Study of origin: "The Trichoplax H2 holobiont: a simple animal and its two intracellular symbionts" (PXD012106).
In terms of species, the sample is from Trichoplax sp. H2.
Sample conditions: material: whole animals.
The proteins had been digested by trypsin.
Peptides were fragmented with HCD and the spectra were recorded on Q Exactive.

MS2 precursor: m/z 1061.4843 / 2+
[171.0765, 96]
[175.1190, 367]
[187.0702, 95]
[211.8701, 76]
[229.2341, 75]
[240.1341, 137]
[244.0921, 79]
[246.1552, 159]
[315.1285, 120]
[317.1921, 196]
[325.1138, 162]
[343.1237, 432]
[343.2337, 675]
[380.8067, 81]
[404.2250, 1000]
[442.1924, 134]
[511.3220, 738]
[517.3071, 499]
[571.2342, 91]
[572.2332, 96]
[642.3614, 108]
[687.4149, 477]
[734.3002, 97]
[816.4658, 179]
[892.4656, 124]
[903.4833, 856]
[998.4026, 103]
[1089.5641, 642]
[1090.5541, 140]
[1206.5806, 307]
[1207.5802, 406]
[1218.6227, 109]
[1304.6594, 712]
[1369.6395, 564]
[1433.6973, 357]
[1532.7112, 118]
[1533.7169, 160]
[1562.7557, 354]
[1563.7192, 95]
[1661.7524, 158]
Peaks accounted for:
mz,ion
404.2250,y4+
903.4833,y9+
1304.6594,y12+
1089.5641,y10+
517.3071,y5+
687.4149,y7+
175.1190,y1+
1433.6973,y13+
1562.7557,y14+
317.1921,y3+
816.4658,y8+
246.1552,y2+
187.0702,internal-GE
244.0921,b3+
Putative peptide: GGESTQEESQWSEGLISAAR
How sure: 0.99
Modifications: none | Molecular formula: C87H136N26O36 | Calculated monoisotopic mass: 2120.9611 Da | Precursor error: -3.3 ppm | Cleavages seen: 13 of 19 | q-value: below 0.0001 | Source protein: FERM domain-containing protein (TRIADDRAFT_19795, B3RHY4) | Neutral mass: 2120.954 Da | Order not fixed by the main ion series: G1-E3, S4-Q6, S9-Q10, G14-L15